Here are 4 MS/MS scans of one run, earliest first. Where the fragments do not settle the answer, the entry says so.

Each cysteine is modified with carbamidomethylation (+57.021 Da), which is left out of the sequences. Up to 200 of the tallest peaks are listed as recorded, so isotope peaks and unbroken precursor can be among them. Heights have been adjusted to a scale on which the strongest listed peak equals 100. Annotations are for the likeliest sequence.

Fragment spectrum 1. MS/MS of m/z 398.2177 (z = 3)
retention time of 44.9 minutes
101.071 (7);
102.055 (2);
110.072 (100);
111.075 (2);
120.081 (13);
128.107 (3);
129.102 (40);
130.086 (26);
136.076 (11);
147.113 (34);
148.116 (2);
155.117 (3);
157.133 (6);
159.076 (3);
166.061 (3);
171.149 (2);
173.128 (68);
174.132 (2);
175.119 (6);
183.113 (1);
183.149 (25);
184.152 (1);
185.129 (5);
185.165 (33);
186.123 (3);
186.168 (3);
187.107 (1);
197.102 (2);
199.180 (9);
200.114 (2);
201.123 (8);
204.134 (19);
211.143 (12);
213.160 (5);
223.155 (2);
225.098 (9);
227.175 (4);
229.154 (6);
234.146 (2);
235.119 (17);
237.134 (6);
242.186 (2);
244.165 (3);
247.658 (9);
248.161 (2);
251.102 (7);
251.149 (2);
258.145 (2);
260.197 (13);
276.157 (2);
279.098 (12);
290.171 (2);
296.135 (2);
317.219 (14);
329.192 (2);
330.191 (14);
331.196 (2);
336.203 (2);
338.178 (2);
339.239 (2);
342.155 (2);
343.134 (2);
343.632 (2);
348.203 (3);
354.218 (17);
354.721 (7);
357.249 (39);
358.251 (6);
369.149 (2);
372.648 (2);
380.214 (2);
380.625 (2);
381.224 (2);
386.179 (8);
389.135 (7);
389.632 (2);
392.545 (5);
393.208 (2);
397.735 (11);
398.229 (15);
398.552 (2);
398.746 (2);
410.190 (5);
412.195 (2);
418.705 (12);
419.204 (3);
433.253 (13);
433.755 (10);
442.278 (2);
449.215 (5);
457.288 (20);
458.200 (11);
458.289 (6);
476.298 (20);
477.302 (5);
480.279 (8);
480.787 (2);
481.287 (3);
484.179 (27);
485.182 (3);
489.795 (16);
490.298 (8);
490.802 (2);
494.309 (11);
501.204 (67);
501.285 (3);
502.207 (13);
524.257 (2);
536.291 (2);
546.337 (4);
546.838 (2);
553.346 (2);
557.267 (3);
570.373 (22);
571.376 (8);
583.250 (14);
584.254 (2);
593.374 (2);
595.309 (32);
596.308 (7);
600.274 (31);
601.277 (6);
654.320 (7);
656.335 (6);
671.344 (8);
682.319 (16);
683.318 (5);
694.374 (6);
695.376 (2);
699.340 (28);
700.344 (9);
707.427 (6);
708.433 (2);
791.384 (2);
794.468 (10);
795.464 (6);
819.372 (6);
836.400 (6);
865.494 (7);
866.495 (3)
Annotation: imm(E) at 102.06, imm(H) at 110.07, imm(H) M+1 at 111.08, y1-H2O+ at 129.10, y1-NH3+ at 130.09, y1+ at 147.11, y1+ M+1 at 148.12, int. PL-CO at 183.15, int. PL-CO M+1 at 184.15, b1+ at 200.11, int. PL at 211.14, int. HP at 235.12, int. VH at 237.13, y2-H2O+ at 242.19, y4++ at 247.66, y4++ M+1 at 248.16, y2+ at 260.20, int. VVH at 336.20, y3-H2O+ at 339.24, int. HPL at 348.20, y3+ at 357.25, y3+ M+1 at 358.25, b3-NH3+ at 369.15, b3+ at 386.18, prec-NH3+++ at 392.55, b7-NH3++ at 410.19, b7++ at 418.71, b7++ M+1 at 419.20, int. VVHP at 433.25, y4-H2O+ at 476.30, y4-H2O+ M+1 at 477.30, b4-NH3+ at 484.18, b4-NH3+ M+1 at 485.18, y4+ at 494.31, b4+ at 501.20, b4+ M+1 at 502.21, b5-NH3+ at 583.25, b5-NH3+ M+1 at 584.25, y5+ at 593.37, b5+ at 600.27, b5+ M+1 at 601.28, a6+ at 671.34, b6-NH3+ at 682.32, b6-NH3+ M+1 at 683.32, b6+ at 699.34, b6+ M+1 at 700.34, b7-NH3+ at 819.37, b7+ at 836.40
Call: [+43.0058]-RGEDVVHPLK
Confidence: probable, 85%

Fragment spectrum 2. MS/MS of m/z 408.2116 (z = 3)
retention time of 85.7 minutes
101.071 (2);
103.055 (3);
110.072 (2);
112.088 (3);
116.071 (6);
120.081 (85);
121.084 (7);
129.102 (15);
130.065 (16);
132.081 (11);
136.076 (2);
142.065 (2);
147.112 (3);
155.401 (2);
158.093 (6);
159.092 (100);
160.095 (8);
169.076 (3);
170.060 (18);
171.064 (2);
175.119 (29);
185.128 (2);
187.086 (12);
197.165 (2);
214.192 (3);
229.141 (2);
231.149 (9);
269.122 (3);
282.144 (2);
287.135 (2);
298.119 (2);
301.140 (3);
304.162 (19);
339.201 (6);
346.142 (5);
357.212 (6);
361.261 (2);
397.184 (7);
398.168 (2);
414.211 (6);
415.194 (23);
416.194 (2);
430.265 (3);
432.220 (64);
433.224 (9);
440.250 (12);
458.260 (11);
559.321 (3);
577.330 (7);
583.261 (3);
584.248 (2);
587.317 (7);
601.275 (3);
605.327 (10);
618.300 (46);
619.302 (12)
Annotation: none made
Call: unassigned

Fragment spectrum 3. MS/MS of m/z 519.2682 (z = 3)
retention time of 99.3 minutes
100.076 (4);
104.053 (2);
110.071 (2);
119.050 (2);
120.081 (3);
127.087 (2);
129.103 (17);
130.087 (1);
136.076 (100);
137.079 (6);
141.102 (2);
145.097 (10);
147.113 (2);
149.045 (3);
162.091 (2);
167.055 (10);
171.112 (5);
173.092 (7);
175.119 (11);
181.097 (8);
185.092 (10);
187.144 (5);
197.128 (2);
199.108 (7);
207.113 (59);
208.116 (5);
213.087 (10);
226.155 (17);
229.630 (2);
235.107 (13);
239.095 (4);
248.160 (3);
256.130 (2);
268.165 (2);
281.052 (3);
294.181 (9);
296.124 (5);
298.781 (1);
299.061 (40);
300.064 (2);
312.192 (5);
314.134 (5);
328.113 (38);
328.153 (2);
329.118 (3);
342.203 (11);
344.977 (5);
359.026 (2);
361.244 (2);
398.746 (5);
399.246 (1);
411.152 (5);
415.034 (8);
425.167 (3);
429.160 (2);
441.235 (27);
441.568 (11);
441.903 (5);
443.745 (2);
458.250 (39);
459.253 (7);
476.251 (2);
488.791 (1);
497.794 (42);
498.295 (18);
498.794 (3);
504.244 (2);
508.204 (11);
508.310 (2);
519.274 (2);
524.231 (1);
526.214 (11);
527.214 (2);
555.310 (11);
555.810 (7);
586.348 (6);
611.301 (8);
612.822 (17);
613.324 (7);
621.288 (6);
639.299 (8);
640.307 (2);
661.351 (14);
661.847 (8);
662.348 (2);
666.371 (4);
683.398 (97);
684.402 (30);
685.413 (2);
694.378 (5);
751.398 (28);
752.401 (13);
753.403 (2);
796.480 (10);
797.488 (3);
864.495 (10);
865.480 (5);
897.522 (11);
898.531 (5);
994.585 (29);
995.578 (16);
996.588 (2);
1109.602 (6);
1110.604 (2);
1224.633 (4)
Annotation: none made
Call: no confident match

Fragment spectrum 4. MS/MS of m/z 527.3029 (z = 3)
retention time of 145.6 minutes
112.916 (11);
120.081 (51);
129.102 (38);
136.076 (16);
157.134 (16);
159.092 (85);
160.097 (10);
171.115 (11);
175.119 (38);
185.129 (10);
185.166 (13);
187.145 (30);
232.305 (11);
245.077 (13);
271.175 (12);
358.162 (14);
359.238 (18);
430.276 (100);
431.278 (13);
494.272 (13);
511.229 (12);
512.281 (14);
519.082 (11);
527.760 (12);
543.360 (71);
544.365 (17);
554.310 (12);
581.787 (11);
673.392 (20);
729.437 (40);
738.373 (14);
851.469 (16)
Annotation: none made
Call: unknown

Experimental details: Digestion of the proteins employed trypsin. The instrument was Q Exactive.